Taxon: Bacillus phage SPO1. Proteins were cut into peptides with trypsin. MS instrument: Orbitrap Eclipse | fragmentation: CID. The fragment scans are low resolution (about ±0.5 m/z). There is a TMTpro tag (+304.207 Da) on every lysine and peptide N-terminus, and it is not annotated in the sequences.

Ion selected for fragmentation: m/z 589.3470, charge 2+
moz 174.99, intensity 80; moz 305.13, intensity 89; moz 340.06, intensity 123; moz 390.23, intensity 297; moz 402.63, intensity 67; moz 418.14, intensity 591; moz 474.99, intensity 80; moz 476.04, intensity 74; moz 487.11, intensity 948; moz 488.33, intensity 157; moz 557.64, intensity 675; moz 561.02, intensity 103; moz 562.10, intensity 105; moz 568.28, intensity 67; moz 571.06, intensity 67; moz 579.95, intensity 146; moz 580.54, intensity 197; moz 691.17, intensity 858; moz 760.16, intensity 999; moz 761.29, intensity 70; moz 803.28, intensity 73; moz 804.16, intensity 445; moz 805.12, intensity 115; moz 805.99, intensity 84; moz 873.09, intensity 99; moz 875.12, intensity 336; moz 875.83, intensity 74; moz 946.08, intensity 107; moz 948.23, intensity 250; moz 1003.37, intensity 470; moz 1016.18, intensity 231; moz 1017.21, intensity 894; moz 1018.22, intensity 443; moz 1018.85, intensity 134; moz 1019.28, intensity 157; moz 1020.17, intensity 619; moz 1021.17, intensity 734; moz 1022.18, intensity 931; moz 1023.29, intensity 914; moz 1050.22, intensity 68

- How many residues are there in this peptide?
  It has 8 residues.

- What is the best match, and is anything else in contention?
  IGSEIAQR, 0.99

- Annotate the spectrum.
  760.16 (y(7)), 487.11 (y(4)), 691.17 (b(4)), 418.14 (b(1)), 1003.37 (b(7)), 804.16 (b(5)), 390.23 (a(1)), 579.95 (precursor-H2O^2), 805.12 (b(5) isotope), 562.10 (b(3)), 174.99 (y(1)), 474.99 (b(2)), 761.29 (y(7) isotope)

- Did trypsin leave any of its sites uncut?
  Zero.

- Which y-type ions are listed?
  y1, y4 and y7.